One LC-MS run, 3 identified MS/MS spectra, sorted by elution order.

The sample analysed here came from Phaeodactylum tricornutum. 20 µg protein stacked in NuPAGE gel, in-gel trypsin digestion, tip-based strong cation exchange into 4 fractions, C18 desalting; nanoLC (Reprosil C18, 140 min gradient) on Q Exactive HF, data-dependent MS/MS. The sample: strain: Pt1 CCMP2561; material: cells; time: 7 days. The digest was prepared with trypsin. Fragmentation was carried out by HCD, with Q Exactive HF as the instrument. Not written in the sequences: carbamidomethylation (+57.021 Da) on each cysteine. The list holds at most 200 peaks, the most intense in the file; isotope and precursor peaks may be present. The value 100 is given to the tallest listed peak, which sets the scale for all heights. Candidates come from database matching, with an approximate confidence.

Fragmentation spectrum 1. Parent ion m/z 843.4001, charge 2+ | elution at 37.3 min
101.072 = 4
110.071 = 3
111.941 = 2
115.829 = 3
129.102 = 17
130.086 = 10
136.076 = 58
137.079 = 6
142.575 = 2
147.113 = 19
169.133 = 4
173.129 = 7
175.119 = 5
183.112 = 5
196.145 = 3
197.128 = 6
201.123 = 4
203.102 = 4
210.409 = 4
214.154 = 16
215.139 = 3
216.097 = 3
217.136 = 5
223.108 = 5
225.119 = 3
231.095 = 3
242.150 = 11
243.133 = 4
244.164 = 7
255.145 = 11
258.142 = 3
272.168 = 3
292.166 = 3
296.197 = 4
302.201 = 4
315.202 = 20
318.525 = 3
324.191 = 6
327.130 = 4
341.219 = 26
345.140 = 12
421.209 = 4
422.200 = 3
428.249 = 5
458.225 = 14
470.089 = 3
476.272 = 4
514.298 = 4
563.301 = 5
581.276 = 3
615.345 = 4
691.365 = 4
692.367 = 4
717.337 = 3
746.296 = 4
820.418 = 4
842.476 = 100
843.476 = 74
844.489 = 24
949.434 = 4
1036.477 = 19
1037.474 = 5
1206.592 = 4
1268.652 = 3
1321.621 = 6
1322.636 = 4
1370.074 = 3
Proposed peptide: LSYDGLSEEQSSEIK with an M+1 precursor (confidence 0.99)
Fragment matches: 101.072 imm. Q; 129.102 y1-H2O; 130.086 y1-NH3; 136.076 imm. Y; 137.079 imm. Y isotope; 147.113 y1; 173.129 a2; 183.112 b2-H2O; 201.123 b2; 327.130 int EQS-H2O; 345.140 int EQS; 476.272 y4; 563.301 y5; 691.365 y6; 692.367 y6 isotope; 820.418 y7; 949.434 y8; 1036.477 y9; 1037.474 y9 isotope; 1206.592 y11; 1321.621 y12; 1322.636 y12 isotope

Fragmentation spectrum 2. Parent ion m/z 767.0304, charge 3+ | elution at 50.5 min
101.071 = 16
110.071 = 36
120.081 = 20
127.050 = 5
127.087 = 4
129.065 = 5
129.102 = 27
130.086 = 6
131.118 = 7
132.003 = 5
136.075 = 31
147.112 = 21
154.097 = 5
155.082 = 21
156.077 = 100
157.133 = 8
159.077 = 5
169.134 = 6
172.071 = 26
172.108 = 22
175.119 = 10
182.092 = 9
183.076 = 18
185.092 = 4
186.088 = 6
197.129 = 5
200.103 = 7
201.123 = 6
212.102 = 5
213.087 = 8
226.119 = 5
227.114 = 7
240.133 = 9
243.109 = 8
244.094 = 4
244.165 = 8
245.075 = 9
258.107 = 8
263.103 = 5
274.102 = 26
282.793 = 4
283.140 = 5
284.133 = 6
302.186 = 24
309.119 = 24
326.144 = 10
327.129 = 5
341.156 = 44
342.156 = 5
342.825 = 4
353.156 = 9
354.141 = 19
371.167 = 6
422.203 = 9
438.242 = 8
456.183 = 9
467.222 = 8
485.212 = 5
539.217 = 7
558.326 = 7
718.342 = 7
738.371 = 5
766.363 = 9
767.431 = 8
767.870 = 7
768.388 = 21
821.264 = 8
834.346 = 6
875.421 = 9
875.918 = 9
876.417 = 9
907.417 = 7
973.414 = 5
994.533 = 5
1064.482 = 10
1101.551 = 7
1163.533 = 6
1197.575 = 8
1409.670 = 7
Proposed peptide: QAGNIPDLNNRPVFSAM[Oxidation]N[Deamidated]GGAH with an M+2 precursor (confidence 0.85)
Fragment matches: 101.071 a1; 110.071 imm. H; 120.081 imm. F; 129.065 int AG; 156.077 y1; 159.077 int SA; 169.134 int PV-CO; 172.071 int GN; 172.108 a2; 182.092 b2-H2O; 183.076 b2-NH3; 185.092 int PD-CO; 186.088 int GGA; 197.129 int PV; 200.103 b2; 213.087 int PD; 227.114 y2; 243.109 int AGN; 284.133 y3; 341.156 y4; 342.156 y4 isotope; 353.156 b4-H2O; 354.141 b4-NH3; 371.167 b4; 456.183 y5; 467.222 b5-NH3; 539.217 y6-CH4SO; 766.363 precursor+++; 875.421 y17-CH4SO++; 875.918 y17-CH4SO++ isotope; 876.417 y17-CH4SO++ 2nd isotope; 907.417 y17++

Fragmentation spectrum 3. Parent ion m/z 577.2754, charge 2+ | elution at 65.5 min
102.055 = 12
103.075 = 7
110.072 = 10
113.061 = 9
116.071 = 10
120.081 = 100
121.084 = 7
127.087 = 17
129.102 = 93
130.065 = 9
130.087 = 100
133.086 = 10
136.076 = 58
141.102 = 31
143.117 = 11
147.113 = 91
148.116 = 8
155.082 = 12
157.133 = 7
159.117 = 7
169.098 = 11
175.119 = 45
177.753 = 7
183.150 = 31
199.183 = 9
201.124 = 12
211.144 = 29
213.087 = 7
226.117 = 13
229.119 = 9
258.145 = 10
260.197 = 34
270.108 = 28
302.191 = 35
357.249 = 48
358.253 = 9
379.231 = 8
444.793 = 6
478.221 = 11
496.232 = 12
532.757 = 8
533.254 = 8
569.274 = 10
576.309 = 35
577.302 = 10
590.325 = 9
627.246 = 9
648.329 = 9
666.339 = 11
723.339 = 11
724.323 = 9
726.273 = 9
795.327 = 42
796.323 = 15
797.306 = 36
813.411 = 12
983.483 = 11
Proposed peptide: APGDFGLDPLK with an aluminium ion in place of three protons (+23.958 Da); the site is not settled (confidence 0.90)
Fragment matches: 120.081 imm. F; 121.084 imm. F isotope; 127.087 int PG-CO; 129.102 y1-H2O; 130.087 y1-NH3; 141.102 a2; 147.113 y1; 148.116 y1 isotope; 155.082 int PG; 169.098 b2; 183.150 int PL-CO; 211.144 int PL; 226.117 b3; 260.197 y2; 270.108 int PGD; 357.249 y3; 358.253 y3 isotope; 478.221 y4-H2O; 496.232 y4; 532.757 y10-H2O++; 533.254 y10-H2O++ isotope; 648.329 y6-H2O; 666.339 y6; 797.306 b8; 813.411 y7